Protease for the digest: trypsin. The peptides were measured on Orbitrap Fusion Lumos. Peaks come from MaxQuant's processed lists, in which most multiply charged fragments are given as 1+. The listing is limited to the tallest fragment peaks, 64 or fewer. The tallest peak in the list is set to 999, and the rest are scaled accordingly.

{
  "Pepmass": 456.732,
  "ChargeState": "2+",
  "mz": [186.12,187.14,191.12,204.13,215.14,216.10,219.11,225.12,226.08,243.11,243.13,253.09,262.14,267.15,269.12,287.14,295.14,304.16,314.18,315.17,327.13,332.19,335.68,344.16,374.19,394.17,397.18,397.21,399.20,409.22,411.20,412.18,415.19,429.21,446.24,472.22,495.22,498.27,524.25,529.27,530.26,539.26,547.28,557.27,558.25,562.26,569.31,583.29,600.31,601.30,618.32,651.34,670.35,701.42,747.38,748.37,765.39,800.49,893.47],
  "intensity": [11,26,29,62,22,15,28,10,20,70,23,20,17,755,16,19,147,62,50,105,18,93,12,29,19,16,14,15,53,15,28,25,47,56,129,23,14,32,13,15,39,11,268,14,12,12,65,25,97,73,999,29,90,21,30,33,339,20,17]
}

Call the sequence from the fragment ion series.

From precursor m/z 456.732 and charge 2+, the neutral mass comes to 911.449 Da.

Take water plus a proton (19.018) as the start and read the y series from the C-terminus:
y2 204.13: +185.11 = a gap that may be G + K (this step gives no order)
y3 332.19: +128.06 = Q
y4 446.24: +114.05 = N
y5 547.28: +101.04 = T
y6 618.32: +71.04 = A
y7 765.39: +147.07 = F
From the last y ion to the whole peptide (MH+): 147.07 = F

Reading, N- to C-terminus: FFATNQ[gap 185.11] (unresolved stretches are given as masses).

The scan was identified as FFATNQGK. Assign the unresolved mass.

GK accounts for the 185.11 gap (calc. 185.116).
Total: 911.450 Da calculated, 911.449 Da from the precursor.

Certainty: confident
Peak identities:
- 618.32: y6
- 267.15: a2
- 765.39: y7
- 547.28: y5
- 295.14: b2
- 446.24: y4
- 315.17: y3-NH3
- 600.31: y6-H2O
- 332.19: y3
- 601.30: y6-NH3
- 243.11: NQ internal
- 204.13: y2
- 429.21: y4-NH3
- 314.18: y3-H2O
- 415.19: ATNQ internal
- 530.26: y5-NH3
- 747.38: y7-H2O
- 191.12: FA-CO internal
- 344.16: TNQ internal
- 219.11: FA internal
- 374.19: y7-H2O^2+
- 287.14: ATN internal
- 269.12: ATN-H2O internal
- 529.27: y5-H2O
- 216.10: TN internal
- 186.12: y2-H2O